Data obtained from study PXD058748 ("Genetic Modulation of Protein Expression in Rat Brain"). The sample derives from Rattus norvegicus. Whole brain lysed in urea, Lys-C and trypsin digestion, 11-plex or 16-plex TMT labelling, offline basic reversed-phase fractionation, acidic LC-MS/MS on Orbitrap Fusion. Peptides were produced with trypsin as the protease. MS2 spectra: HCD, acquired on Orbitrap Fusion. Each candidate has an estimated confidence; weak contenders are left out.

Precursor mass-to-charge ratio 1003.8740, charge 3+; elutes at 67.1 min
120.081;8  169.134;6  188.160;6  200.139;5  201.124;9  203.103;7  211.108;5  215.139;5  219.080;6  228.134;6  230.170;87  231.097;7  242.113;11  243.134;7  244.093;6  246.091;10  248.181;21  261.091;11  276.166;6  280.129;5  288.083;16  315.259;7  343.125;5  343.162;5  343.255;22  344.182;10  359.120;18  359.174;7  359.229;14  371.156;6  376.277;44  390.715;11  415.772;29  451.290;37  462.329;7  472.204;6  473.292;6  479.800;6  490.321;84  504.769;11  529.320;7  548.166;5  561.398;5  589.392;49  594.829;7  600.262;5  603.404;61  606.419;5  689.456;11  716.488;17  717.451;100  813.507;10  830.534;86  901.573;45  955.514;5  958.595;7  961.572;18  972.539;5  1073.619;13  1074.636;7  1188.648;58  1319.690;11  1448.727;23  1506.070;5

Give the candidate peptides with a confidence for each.
#1 (tmt)-LFVQLAGDDMEVSATELMNILNK(tmt) (confidence 99%)

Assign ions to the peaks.
y(1)+ at 376.277, y(3)+ at 603.404, y(4)+ at 716.488, y(5)++ at 415.772, y(6)+ at 961.572, b(1)+ at 343.255, b(2)+ at 490.321, b(3)+ at 589.392, b(4)+ at 717.451, b(5)+ at 830.534, b(6)+ at 901.573, b(7)+ at 958.595, b(8)+ at 1073.619, b(9)+ at 1188.648, b(10)+ at 1319.690, b(11)+ at 1448.727, y(2)-NH3+ at 473.292, y(7)-NH3++ at 529.320, b(5)-NH3+ at 813.507, a(1)+ at 315.259, a(2)+ at 462.329, a(3)+ at 561.398, a(4)+ at 689.456, internal-VQ-CO at 200.139, internal-TE-CO at 203.103, internal-EL-CO at 215.139, internal-VQ at 228.134, internal-TE at 231.097, internal-EL at 243.134, internal-AGD at 244.093, internal-MN at 246.091, internal-ME at 261.091, internal-GDD at 288.083, internal-TEL at 344.182, internal-AGDD at 359.120, internal-LMN at 359.174, imm(F) at 120.081, whole tag at 230.170

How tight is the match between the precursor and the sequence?
The deviation from the calculated m/z of 1003.8729 is +1.1 ppm.

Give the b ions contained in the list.
b1, b2, b3, b4, b5, b6, b7, b8, b9, b10 and b11.

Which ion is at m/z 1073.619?
Ion b(8)+ is the peak at m/z 1073.619: the first 8 residues (LFVQLAGD), charge 1+.

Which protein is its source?
Calpain small subunit 1 (Capns1, Q64537), residues 106 to 128; it is shared, with other genes numbering 1.